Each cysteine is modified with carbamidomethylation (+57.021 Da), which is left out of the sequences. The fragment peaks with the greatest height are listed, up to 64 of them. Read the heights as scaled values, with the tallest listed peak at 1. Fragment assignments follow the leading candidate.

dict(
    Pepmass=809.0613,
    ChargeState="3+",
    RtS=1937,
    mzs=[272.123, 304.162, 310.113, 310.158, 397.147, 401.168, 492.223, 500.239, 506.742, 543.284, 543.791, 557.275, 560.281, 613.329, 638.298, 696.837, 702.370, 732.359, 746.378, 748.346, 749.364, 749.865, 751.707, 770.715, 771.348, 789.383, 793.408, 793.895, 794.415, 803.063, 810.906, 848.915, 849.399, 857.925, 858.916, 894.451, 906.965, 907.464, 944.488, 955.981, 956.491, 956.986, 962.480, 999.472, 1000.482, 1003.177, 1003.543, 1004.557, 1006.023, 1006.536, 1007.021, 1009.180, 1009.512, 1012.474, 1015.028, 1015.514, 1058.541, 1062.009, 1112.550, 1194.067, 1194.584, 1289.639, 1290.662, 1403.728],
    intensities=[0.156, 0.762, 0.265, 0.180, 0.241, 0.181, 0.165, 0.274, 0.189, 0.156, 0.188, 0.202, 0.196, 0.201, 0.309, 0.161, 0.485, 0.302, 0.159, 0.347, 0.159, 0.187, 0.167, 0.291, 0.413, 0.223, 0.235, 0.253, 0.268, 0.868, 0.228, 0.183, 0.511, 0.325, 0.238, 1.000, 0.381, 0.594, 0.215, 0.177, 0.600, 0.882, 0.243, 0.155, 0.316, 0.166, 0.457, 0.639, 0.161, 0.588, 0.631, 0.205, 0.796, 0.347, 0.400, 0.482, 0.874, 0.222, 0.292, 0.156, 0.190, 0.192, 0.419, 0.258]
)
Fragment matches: y15^2 (894.451); y18^2 (1058.541); p-H2O^3 (803.063); y2 (304.162); y7 (849.399); y9-H2O (1015.514); y17^2 (1015.028); y6 (748.346); b6 (638.298); b13^2 (732.359); b3 (310.113); y8 (962.480); b4 (397.147); y13^2 (789.383); b10^2 (560.281); b5-H2O (492.223); y17-H2O^2 (1006.023); b12^2 (696.837)
Candidate sequences:
- N(deam)GHSLQPIRDWSALTSELDER - probable, 95%
Calculated mass: 2424.1670 Da; Error: -2.0 ppm; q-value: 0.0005; Source protein: FAD-dependent oxidoreductase (HNV28_32945, A0A7Y4IPK5); Taxon: Myxococcus xanthus; Order not shown by the fragments: N1-H3, L5-Q6, P7-I8, R9-D10, W11-S12, S16-D19, E20-R21

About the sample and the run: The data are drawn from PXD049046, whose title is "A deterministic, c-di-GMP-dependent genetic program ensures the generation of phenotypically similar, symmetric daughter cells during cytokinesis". Origin (species): Myxococcus xanthus. The sample: material: cells; treatment: biotin 100 µM and cephalexin 35 µg/ml; time: 4 h; medium: 1% CTT liquid medium; extract: streptavidin enrichment of biotinylated proteins, on-bead tryptic digest. Cleaved with trypsin. For these measurements the instrument was Orbitrap Exploris 480 and fragmentation was done by HCD.